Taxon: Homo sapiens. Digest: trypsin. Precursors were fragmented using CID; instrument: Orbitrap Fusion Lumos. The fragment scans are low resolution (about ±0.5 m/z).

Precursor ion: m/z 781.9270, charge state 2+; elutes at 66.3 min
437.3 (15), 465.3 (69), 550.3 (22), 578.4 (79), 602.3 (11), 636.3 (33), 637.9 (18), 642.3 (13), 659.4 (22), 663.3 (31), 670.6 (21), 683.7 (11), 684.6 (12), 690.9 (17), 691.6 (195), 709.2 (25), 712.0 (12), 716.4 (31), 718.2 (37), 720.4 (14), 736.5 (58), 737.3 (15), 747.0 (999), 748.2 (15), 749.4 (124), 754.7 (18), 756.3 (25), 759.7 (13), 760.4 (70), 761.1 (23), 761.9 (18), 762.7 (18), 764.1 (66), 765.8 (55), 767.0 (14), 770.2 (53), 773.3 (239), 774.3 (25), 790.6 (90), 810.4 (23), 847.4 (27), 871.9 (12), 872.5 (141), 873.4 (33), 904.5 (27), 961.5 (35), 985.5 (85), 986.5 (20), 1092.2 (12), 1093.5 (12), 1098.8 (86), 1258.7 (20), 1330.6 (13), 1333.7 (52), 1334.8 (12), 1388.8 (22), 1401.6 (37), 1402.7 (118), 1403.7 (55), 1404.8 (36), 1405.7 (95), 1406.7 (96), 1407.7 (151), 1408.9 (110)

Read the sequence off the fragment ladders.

Precursor record: m/z 781.9270 | charge 2+ | neutral mass 1561.839 Da.

Series: y; read from: C-terminus; start: water plus a proton (19.018):
y 659.4: +640.4 = an unassigned stretch
y 716.4: +57.0 = G
y 872.5: +156.1 = a mass that would fit R, or G + V
y 985.5: +113.0 = L/I
y 1098.8: +113.3 = L/I
Whole peptide (MH+) minus the last y ion: 464.0 = C(+57.02) with the terminal +304.21

b ladder, starting at 1.007 for a proton, read from the N-terminus:
b1 465.3: +464.3 = C(+57.02) with the terminal +304.21
b2 578.4: +113.1 = L/I
b3 691.6: +113.2 = L/I
b4 790.6: +99.0 = V
b5 847.4: +56.8 = G
b6 904.5: +57.1 = G
b7 961.5: +57.0 = G
b 1388.8: +427.3 = an unassigned stretch
End of the b ladder to MH+ - H2O: 156.0 = R

Together the steps give (tmtpro)-C(cam)LLVGGG<427.3>R, with each open stretch written as its mass. Mass does not tell L from I, so L stands for either.

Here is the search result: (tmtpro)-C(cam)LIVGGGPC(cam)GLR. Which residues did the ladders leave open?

- PC(cam)GL: calculated 427.189, observed 427.3
Peptide mass: 1561.839 Da (calculated).

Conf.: 0.99
Peak labels:
659.4	y6
716.4	y7 +G
872.5	y9 +VG
985.5	y10 +I
1098.8	y11 +L
465.3	b1 +(tmtpro)-C(cam)
578.4	b2 +L
691.6	b3 +I
790.6	b4 +V
847.4	b5 +G
904.5	b6 +G
961.5	b7 +G
1388.8	b11
756.3	y8-17
550.3	a2
773.3	precursor-18^2
873.4	y9 isotope
986.5	y10 isotope